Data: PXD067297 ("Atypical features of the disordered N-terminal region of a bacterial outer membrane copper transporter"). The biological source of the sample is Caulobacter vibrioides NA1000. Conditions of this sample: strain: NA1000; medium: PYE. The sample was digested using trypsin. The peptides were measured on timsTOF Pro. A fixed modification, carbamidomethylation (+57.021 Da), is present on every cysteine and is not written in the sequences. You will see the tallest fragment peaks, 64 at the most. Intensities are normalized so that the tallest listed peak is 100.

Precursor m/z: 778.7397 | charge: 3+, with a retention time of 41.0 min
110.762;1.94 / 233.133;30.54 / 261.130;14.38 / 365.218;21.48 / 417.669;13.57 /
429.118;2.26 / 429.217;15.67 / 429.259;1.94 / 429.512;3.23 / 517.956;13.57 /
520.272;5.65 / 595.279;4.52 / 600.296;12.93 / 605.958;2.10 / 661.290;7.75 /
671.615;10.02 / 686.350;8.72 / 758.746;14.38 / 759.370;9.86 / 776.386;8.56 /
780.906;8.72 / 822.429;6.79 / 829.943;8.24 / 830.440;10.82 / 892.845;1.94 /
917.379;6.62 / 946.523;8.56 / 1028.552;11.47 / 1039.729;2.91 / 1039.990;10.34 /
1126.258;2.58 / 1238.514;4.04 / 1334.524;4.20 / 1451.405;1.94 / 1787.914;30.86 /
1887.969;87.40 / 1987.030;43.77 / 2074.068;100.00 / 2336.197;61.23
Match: M(+15.99)LSVTEVQTLQSMIGRPNTGR
How sure: uncertain
Measured neutral mass: 2333.197 Da
Peaks accounted for: {"2074.07": "y19", "1887.97": "b17", "1987.03": "y18", "233.13": "a2", "429.22": "b4-H2O", "261.13": "b2", "600.30": "y11-NH3++", "776.39": "b7"}